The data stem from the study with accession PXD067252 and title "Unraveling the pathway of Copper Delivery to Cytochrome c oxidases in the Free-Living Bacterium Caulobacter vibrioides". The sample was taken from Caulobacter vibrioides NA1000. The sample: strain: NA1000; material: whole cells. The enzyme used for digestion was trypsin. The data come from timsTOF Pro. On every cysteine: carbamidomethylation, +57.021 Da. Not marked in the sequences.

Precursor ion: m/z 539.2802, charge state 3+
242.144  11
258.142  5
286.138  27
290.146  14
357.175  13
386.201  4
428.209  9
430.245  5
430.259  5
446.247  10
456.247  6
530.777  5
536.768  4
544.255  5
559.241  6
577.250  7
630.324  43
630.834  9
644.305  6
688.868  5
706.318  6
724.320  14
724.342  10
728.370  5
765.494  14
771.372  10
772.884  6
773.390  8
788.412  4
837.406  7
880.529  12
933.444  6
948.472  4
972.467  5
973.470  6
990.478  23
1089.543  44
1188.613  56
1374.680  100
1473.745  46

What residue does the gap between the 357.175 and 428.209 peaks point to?
Here the gap is 71.034, a match for alanine (A) with its residue mass of 71.037.

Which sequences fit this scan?
AAVDAVVAMGVADRDR, 99%

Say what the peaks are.
AVD internal: 286.14
y2: 290.15
b4: 357.18
b5: 428.21
y3: 446.25
y10-NH3++: 536.77
y4-NH3: 544.26
y12++: 630.32
y14-H2O++: 728.37
y7-NH3: 771.37
y15++: 772.88
y15++ isotope: 773.39
y7: 788.41
y9-H2O: 972.47
y9: 990.48
y10: 1089.54
y11: 1188.61
y13: 1374.68
y14: 1473.75

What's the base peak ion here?
m/z 1374.680: y13, the last 13 residues (DAVVAMGVADRDR), charge 1+.